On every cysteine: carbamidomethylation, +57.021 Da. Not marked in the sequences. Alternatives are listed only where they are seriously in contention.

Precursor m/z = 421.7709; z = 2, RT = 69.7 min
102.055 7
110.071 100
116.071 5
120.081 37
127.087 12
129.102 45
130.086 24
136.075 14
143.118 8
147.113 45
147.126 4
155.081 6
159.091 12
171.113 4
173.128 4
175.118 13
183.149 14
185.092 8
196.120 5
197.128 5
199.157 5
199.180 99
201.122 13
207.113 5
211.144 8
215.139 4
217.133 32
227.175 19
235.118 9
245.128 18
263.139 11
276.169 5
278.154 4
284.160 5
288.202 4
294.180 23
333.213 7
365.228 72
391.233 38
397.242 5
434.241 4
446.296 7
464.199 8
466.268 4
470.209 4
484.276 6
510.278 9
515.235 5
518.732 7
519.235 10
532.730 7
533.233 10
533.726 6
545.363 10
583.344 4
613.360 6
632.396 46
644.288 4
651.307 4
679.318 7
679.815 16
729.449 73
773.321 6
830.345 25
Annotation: 147.113 y1, 333.213 y3, 446.296 y4, 545.363 y5, 632.396 y6, 729.449 y7, 365.228 y7++, 211.144 b2, 397.242 b4, 129.102 y1-H2O, 130.086 y1-NH3, 215.139 y4-NH3++, 183.149 a2, 284.160 int(PSV), 484.276 int(PSVLS), 583.344 int(PSVLSV)
Best hit: IPSVLSVK
Certainty: 99%
Competing matches: -
Elemental formula: C39H71N9O11; Theoretical neutral mass: 841.5273 Da; Intensity explained: 36%; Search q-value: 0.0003; Precursor neutral mass: 841.527 Da

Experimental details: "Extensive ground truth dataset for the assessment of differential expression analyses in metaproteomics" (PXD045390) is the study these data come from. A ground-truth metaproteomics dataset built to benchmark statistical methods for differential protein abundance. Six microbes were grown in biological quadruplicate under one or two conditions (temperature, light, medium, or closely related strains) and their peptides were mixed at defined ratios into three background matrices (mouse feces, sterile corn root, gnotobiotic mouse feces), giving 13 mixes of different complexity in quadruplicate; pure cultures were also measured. Digest: trypsin. Recorded with HCD fragmentation (instrument: Orbitrap Exploris 480).